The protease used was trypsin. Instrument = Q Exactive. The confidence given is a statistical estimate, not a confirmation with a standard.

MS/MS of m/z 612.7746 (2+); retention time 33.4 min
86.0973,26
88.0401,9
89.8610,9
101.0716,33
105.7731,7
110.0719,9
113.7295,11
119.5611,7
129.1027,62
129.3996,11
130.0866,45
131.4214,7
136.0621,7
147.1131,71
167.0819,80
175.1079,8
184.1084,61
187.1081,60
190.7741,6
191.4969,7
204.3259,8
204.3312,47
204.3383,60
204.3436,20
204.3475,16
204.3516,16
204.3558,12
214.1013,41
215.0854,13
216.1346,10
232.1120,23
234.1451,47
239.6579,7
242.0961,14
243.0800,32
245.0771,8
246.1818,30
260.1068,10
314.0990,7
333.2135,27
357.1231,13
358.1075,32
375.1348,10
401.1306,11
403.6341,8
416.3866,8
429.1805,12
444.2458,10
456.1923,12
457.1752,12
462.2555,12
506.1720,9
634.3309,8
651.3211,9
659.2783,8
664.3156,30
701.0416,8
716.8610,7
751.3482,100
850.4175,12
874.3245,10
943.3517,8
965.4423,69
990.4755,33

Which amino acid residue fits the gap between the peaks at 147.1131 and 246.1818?
For a gap of 99.0687, the match is valine (V), with residue mass 99.0684.

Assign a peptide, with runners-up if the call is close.
QMDVSSDESVK
Confidence: 99%
Competing matches: nothing close

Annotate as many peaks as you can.
88.0401 imm(D), 101.0716 a1+, 129.1027 y1-H2O+, 130.0866 y1-NH3+, 147.1131 y1+, 187.1081 int. VS, 232.1120 a2+, 242.0961 b2-H2O+, 243.0800 b2-NH3+, 245.0771 int. DE, 246.1818 y2+, 260.1068 b2+, 333.2135 y3+, 357.1231 b3-H2O+, 358.1075 b3-NH3+, 375.1348 b3+, 444.2458 y4-H2O+, 456.1923 b4-H2O+, 457.1752 b4-NH3+, 462.2555 y4+, 664.3156 y6+, 751.3482 y7+, 850.4175 y8+, 874.3245 b8-H2O+, 965.4423 y9+

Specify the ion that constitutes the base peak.
m/z 751.3482 is y7+: the last 7 residues (SSDESVK), charge 1+.

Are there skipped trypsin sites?
The peptide contains none.